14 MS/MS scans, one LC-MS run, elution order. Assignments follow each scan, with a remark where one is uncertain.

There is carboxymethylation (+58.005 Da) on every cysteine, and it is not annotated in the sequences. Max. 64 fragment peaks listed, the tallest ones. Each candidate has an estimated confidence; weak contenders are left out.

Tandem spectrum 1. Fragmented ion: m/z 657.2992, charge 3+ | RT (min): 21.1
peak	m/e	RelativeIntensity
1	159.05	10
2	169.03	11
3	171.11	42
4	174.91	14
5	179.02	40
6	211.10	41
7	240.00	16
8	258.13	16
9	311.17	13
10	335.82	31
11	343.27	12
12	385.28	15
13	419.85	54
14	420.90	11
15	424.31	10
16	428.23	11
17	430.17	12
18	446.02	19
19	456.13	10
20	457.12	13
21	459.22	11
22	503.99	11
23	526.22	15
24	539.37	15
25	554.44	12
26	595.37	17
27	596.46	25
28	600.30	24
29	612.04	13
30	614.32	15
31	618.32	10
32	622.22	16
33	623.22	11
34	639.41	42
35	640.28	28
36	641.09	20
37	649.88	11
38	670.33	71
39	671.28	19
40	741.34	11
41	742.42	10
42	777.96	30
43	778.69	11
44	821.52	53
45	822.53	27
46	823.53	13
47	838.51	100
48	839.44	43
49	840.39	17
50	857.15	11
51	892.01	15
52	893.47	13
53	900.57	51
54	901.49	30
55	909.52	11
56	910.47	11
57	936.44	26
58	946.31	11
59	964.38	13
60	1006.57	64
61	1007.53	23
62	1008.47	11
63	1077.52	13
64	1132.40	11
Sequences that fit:
1. VASASGGSCDAPAPAPFNHR, 99%
Modified residues: only the fixed ones | Theoretical neutral mass: 1968.8748 Da | Protein: Drebrin (Dbn1, Q9QXS6) | Location: 300-319 | Species: Mus musculus | Observed mass: 1968.876 Da
Peak annotations:
y5	670.33
y5++	335.82
y6	741.34
y7	838.51
y7++	419.85
y8	909.52
y9	1006.57
y9++	503.99
y10	1077.52
y10++	539.37
y15++	777.96
y16++	821.52
y17++	857.15
y18++	900.57
b2	171.11
b3	258.13
b10	893.47
b11	964.38
b13	1132.40
b4-H2O	311.17
y5 M+1	671.28
y7 M+1	839.44
y9 M+1	1007.53

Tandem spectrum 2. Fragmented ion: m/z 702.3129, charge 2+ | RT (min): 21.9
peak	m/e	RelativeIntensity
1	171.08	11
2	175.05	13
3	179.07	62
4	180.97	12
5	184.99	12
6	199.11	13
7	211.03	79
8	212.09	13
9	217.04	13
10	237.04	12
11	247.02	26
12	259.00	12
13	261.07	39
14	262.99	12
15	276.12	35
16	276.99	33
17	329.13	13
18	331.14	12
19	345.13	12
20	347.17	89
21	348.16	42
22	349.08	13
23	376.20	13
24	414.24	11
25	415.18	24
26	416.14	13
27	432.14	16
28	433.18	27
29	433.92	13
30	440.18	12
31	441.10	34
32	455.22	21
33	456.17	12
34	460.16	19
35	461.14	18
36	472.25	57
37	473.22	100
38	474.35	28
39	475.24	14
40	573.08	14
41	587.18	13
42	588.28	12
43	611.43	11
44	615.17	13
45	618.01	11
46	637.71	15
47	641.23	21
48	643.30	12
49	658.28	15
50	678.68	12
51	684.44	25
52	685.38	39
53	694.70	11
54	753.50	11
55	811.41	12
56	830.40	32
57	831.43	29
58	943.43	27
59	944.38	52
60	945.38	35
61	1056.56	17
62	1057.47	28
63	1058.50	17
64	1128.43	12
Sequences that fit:
1. CNAIINEDPN(deam)NK, 85%
2. CNAIINEDPNN(deam)K, 15%
Modified residues: deamidation on N10 | Theoretical neutral mass: 1402.6035 Da | Protein: Kinesin-like protein KIF1A (Kif1a, P33173) | Location: 356-367 | Species: Mus musculus | Observed mass: 1402.611 Da
Peak annotations, assuming the first:
y2	261.07
y3	376.20
y4	473.22
y5	588.28
y8	944.38
y9	1057.47
y10	1128.43
b2	276.12
b3	347.17
b4	460.16
y4-H2O	455.22
b2-NH3	259.00
b3-H2O	329.13
a4	432.14
y4 M+1	474.35
y8 M+1	945.38
y9 M+1	1058.50

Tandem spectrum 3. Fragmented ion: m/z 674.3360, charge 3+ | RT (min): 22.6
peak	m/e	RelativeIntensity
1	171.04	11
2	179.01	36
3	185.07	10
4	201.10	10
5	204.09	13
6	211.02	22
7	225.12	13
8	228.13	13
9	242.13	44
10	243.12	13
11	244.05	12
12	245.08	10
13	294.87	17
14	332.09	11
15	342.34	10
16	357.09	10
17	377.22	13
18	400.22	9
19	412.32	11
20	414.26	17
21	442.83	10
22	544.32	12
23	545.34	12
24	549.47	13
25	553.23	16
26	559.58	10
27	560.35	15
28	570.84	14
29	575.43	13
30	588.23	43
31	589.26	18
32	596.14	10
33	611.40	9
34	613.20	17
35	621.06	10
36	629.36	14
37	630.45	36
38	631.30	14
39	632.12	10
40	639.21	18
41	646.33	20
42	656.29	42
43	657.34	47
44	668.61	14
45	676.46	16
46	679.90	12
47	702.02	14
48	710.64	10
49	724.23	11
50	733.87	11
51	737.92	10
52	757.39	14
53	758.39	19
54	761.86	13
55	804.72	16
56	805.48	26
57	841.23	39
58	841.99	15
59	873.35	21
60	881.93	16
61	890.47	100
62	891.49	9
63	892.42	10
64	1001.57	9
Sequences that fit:
1. LQVASDENYKDPTN(deam)LQGK, 80%
2. LQVASDENYKDPTNLQ(deam)GK, 10%
Protein: Spectrin alpha chain, non-erythrocytic 1 (Sptan1, P16546) | Location: 64-81 | Species: Mus musculus | Observed mass: 2019.986 Da
Peak annotations, assuming the first:
y2	204.09
y3	332.09
y5	560.35
y7	758.39
y8	873.35
y9	1001.57
y13++	761.86
y14++	805.48
y15++	841.23
y16++	890.47
b2	242.13
b4	412.32
b2-NH3	225.12
prec-H2O+++	668.61

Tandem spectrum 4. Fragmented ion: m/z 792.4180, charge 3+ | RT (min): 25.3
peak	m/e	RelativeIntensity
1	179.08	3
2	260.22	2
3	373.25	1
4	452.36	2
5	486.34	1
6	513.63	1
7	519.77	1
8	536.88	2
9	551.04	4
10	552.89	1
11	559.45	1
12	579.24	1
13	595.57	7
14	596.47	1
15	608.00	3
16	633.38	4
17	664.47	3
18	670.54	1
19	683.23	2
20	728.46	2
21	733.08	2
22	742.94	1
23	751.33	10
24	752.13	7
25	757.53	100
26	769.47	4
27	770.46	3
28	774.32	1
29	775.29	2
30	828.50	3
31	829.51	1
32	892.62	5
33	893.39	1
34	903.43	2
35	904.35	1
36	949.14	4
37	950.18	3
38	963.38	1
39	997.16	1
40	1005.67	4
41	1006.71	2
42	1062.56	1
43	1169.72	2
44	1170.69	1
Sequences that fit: unidentified
Observed mass: 2374.232 Da

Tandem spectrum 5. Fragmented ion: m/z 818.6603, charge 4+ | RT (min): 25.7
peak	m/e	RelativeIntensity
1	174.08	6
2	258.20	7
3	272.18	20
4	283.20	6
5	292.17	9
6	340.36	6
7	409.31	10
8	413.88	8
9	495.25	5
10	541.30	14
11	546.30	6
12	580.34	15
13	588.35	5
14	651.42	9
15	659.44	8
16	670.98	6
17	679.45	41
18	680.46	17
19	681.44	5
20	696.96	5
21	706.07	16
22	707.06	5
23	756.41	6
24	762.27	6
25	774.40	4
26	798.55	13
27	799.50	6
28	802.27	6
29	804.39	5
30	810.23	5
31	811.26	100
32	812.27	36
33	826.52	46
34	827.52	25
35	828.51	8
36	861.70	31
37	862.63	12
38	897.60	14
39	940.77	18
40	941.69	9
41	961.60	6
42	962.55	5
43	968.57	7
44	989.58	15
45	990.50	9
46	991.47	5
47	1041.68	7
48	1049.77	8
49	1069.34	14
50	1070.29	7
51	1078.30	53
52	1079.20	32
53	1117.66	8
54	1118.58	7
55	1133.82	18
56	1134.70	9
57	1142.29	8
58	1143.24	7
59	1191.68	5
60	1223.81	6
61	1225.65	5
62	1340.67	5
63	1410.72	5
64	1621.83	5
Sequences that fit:
1. RTPPAGVFYQGW(diox)SATPIANGSLGHDIHHPR, 85%
Modified residues: dioxidation on W12 | Theoretical neutral mass: 3270.6071 Da | Observed mass: 3270.612 Da
Peak annotations:
y2	272.18
y3	409.31
y4	546.30
y5	659.44
y6	774.40
y8	968.57
y11	1225.65
y13++	706.07
y15++	811.26
y16++	861.70
y18++	940.77
y19++	1049.77
y20++	1078.30
y21++	1142.29
y22++	1223.81
b2	258.20
b6	580.34
b7	679.45
b7++	340.36
b8++	413.88
b9	989.58
b10	1117.66
y6-H2O	756.41
y20-H2O++	1069.34
a7	651.42
a8	798.55
a9	961.60
y9++ or y15+++	541.30
b8 or b15++	826.52
b7 M+1	680.46
b9 M+1	990.50

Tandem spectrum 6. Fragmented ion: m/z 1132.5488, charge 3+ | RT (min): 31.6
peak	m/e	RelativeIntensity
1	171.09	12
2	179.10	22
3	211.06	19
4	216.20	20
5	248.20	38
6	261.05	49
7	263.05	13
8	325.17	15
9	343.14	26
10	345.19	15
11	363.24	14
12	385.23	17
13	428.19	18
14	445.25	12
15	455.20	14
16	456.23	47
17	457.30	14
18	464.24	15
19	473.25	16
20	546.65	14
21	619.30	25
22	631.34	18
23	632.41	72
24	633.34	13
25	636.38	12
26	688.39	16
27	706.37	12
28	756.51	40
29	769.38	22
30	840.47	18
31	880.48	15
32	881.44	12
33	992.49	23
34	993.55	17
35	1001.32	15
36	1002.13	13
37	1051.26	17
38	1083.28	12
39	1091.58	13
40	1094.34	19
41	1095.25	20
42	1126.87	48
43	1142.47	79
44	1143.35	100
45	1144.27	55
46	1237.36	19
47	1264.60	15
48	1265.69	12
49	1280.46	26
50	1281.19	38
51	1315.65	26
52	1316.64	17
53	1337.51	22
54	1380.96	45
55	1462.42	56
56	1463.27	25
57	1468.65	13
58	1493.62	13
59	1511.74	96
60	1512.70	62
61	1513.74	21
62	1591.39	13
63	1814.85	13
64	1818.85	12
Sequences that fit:
1. QSSGLYSLSSVVSVTSSSQPVTCNVAHPATN(deam)TK, 99%
Modified residues: deamidation on N31 | Theoretical neutral mass: 3394.6198 Da | Observed mass: 3394.625 Da
Peak annotations:
y2	248.20
y3	363.24
y4	464.24
y6	632.41
y7	769.38
y7++	385.23
y8	840.47
y12	1315.65
y14	1511.74
y14++	756.51
y19++	1001.32
y20++	1051.26
y24++	1237.36
y25++	1280.46
y26++	1337.51
y27++	1380.96
y28++	1462.42
b2	216.20
b5	473.25
b6	636.38
y3-H2O	345.19
b4-NH3	343.14
b5-H2O	455.20
b5-NH3	456.23
b6-NH3	619.30
b7-NH3	706.37
a5	445.25
b10-H2O or y19-H2O++	992.49
b11-H2O or b22++	1091.58
prec-H2O+++	1126.87
b5-NH3 M+1	457.30
y6 M+1	633.34
y12 M+1	1316.64
y14 M+1	1512.70

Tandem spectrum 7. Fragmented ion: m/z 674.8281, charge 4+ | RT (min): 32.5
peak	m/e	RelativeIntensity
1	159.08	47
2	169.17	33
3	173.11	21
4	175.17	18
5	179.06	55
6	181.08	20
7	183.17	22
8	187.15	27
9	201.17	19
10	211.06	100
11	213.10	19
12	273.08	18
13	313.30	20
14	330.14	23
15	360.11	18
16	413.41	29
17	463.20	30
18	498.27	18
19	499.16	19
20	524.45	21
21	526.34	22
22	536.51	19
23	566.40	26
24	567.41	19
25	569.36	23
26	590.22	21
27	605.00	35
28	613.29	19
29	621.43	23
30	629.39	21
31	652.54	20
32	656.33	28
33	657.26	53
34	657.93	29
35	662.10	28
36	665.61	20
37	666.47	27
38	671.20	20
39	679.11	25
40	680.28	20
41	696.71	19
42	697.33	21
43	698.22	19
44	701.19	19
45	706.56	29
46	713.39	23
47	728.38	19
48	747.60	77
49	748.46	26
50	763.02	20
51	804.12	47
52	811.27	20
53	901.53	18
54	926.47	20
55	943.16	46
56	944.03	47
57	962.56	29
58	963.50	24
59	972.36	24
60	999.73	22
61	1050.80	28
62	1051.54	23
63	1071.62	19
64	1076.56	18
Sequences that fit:
1. APVDDVTLDYLTALHVAAHCGHYR with an M+1 precursor, 99%
Modified residues: only the fixed ones | Theoretical neutral mass: 2694.2860 Da | Protein: Ankyrin-2 (Ank2, Q8C8R3) | Location: 356-379 | Species: Mus musculus | Observed mass: 2695.283 Da (M+1 peak)
Peak annotations:
y1	175.17
y7	901.53
y8	972.36
y9	1071.62
y10++	605.00
y12++	697.33
y13++	747.60
y14++	804.12
y16++	943.16
y17++	999.73
b2	169.17
b5	498.27
b8	811.27
b9	926.47
b12++	652.54

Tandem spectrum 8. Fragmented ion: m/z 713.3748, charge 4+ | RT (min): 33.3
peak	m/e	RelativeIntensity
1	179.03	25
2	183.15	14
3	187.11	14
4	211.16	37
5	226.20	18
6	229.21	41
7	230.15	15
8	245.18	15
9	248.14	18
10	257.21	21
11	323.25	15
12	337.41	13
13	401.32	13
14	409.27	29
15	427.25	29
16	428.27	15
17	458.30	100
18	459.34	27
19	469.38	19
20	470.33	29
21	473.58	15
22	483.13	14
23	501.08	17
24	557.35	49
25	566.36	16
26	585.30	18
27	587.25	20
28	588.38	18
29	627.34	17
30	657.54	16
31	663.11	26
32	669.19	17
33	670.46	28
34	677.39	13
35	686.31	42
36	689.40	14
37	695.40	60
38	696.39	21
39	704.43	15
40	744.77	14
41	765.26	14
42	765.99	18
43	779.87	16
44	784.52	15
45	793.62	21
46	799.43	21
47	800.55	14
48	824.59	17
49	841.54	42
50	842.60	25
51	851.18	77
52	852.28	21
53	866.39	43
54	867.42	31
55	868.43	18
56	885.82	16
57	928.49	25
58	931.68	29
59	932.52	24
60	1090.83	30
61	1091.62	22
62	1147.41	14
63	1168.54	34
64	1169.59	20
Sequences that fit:
1. SRDVEVLEGKPIYVDCFGNLVPLTK with an M+1 precursor, 99%
Modified residues: only the fixed ones | Theoretical neutral mass: 2848.4681 Da | Protein: Ankyrin-2 (Ank2, Q8C8R3) | Location: 1337-1361 | Species: Mus musculus | Observed mass: 2849.470 Da (M+1 peak)
Peak annotations:
y2	248.14
y4	458.30
y5	557.35
y6	670.46
y7	784.52
y8	841.54
b5	587.25
b6	686.31
b7	799.43
b8	928.49
b14++	793.62
b15++	851.18
b16++	931.68
b19++	1090.83
b20++	1147.41
b2-H2O	226.20
y4 M+1	459.34
b7 M+1	800.55
y8 M+1	842.60

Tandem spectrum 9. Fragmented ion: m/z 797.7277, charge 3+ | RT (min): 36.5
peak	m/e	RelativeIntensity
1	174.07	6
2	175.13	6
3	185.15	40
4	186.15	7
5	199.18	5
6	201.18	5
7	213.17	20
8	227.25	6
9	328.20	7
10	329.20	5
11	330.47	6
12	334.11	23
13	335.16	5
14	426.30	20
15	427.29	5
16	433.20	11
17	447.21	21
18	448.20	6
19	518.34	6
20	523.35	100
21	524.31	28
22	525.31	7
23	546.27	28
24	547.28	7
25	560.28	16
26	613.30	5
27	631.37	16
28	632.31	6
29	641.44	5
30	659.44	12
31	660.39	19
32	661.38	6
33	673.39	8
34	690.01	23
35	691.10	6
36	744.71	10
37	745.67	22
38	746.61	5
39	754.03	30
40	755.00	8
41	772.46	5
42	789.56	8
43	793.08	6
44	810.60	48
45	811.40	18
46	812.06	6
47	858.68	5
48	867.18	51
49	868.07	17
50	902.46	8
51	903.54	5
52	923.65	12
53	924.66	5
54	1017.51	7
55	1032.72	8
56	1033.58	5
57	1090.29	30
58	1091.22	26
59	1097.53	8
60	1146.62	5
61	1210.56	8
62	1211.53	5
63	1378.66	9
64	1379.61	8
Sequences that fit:
1. LVDW(diox)IILQCAEDIEHPPPGR, 90%
Modified residues: dioxidation on W4 | Theoretical neutral mass: 2390.1576 Da | Observed mass: 2390.161 Da
Peak annotations:
y1	175.13
y4	426.30
y5	523.35
y6	660.39
y7	789.56
y8	902.46
y9	1017.51
y10	1146.62
y12	1378.66
y12++	690.01
y13++	754.03
y14++	810.60
y15++	867.18
y16++	923.65
y17++	1032.72
y18++	1090.29
b2	213.17
b3	328.20
b4	546.27
b5	659.44
b12++	745.67
b5-H2O	641.44
b13-H2O++	793.08
a2	185.15
a4	518.34
a5	631.37
y4 M+1	427.29
y5 M+1	524.31
b4 M+1	547.28
y6 M+1	661.38
y8 M+1	903.54
y12 M+1	1379.61

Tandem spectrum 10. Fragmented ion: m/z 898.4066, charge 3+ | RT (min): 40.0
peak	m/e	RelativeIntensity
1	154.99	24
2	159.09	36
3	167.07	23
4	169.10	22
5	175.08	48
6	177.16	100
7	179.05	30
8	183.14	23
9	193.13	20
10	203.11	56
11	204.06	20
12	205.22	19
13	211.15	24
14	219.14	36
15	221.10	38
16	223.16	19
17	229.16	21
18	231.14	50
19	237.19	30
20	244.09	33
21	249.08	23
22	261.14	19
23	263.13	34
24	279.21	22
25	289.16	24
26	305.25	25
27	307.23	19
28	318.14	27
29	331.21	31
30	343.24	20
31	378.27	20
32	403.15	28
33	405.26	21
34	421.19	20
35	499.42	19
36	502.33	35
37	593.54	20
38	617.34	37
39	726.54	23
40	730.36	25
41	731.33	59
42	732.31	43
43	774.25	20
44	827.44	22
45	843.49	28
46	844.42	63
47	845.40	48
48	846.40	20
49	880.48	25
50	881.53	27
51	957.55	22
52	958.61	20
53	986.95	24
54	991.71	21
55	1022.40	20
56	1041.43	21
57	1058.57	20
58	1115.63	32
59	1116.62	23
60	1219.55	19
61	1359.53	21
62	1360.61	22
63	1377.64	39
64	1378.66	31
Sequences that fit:
1. MVFTSSADGGSYICTGTLLNN(deam)GNSPK, 98%
Modified residues: deamidation on N21 | Theoretical neutral mass: 2692.1996 Da | Observed mass: 2692.198 Da
Peak annotations:
y2	244.09
y3	331.21
y4++	223.16
y5	502.33
y6	617.34
y7	731.33
y8	844.42
y9	957.55
y10	1058.57
y11	1115.63
y13	1377.64
b2	231.14
b3	378.27
y13-NH3	1360.61
b11-H2O	1022.40
b14-H2O++	730.36
a2	203.11
y15++ or y8-NH3	827.44
y11 M+1	1116.62
y13 M+1	1378.66

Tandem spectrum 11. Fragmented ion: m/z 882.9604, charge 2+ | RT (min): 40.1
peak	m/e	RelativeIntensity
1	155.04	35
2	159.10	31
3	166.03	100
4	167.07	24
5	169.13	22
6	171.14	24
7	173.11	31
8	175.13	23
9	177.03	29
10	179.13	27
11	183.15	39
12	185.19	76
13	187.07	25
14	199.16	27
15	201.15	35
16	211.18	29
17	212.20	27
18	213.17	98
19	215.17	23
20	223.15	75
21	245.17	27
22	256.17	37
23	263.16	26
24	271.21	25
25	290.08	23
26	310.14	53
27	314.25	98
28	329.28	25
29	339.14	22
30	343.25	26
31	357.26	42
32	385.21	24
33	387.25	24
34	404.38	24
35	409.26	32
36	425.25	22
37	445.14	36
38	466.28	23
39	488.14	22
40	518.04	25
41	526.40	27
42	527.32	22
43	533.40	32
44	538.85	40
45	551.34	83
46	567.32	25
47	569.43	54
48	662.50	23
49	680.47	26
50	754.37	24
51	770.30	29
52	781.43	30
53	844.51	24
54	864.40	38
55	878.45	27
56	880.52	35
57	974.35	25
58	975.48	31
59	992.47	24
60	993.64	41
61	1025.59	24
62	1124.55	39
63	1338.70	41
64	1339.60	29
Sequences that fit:
1. LVTPTPGLTLTCTVSGF, 90%
2. LVTPTGPLTLTCTVSGF, 5%
Modified residues: only the fixed ones | Theoretical neutral mass: 1763.9015 Da | Observed mass: 1763.906 Da | Specificity: one end was not made by the enzyme
Peak annotations, assuming the first:
y1	166.03
y2	223.15
y3	310.14
y4	409.26
b2	213.17
b3	314.25
b9	880.52
b10	993.64
y7-H2O	754.37
b13-H2O	1338.70
a2	185.19
b13-H2O M+1	1339.60

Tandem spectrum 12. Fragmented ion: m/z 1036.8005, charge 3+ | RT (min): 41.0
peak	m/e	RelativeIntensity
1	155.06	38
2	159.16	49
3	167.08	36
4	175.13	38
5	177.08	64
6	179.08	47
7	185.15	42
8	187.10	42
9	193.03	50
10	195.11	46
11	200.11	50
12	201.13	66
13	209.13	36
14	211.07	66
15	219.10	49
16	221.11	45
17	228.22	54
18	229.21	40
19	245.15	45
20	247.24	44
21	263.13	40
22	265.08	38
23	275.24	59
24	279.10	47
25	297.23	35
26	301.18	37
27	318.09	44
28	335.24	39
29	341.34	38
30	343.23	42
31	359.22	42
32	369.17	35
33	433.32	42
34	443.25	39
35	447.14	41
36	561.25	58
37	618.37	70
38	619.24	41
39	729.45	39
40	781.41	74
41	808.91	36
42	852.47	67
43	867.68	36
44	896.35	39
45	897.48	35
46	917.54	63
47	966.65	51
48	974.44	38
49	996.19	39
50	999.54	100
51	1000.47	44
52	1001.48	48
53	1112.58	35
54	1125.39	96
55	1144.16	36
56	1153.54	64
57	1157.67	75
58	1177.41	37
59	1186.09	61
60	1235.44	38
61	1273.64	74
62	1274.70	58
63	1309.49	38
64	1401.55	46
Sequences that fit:
1. DIGEEM(ox)LLHAFEGYN(deam)VCIFAYGQTGAGK, 45%
2. DIGEEM(ox)LLHAFEGYNVCIFAYGQTGAGK with an M+1 precursor, 10%
Observed mass: 3107.380 Da
Peak annotations, assuming the first:
y3	275.24
y5	433.32
y6	561.25
y7	618.37
y8	781.41
y9	852.47
y10	999.54
y11	1112.58
y12	1273.64
b8	917.54
a2	201.13
y10 M+1	1000.47

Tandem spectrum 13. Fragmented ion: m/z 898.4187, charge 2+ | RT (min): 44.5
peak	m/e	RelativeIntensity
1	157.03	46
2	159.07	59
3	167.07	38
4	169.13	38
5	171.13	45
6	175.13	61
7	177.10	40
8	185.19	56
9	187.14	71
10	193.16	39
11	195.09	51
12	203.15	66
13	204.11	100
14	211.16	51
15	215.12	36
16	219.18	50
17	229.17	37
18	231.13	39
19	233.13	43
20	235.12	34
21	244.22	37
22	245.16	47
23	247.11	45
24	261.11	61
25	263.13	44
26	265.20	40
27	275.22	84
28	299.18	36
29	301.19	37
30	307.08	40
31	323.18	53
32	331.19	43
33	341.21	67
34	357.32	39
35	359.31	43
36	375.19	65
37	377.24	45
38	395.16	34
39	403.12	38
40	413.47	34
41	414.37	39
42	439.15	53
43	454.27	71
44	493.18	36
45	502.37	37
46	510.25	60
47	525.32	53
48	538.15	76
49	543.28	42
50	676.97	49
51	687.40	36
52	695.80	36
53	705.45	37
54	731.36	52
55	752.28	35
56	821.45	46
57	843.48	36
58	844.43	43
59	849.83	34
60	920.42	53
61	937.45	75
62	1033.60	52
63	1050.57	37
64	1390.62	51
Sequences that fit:
1. VCNYVNWIQQ(deam)TIAAN, 30%
2. VCNYVNWIQ(deam)QTIAAN, 20%
Observed mass: 1794.823 Da
Peak annotations, assuming the first:
y2	204.11
y3	275.22
b2	261.11
b3	375.19
b4	538.15
b7	937.45
b8	1050.57
b11-H2O	1390.62
a2	233.13
imm W	159.07

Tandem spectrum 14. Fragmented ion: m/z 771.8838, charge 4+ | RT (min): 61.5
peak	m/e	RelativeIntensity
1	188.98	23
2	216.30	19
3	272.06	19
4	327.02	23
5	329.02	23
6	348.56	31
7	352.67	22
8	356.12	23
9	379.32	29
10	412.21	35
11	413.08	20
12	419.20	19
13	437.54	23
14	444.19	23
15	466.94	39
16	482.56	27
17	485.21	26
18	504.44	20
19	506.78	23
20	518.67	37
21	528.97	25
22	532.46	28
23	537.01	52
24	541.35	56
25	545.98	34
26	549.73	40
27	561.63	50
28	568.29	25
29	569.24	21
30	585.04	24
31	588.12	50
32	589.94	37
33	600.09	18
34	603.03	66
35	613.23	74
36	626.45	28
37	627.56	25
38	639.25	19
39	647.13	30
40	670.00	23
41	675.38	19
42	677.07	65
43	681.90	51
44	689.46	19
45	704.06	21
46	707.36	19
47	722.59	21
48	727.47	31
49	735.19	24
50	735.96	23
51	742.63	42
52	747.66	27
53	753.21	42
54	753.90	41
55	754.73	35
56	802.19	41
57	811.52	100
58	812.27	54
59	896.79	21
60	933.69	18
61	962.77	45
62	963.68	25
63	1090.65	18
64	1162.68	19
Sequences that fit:
1. TPPAGVFYQGWSATPIAN(deam)GSLGHDIHHPR, 45%
Observed mass: 3083.506 Da
Peak annotations:
y2	272.06
y10++	585.04
y15++	811.52
y15+++ or y9++	541.35

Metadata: Digestion was done with trypsin. The instrument in this experiment was Orbitrap Fusion Lumos; ions were fragmented by HCD. Expect fragment mass errors of up to 0.5 m/z.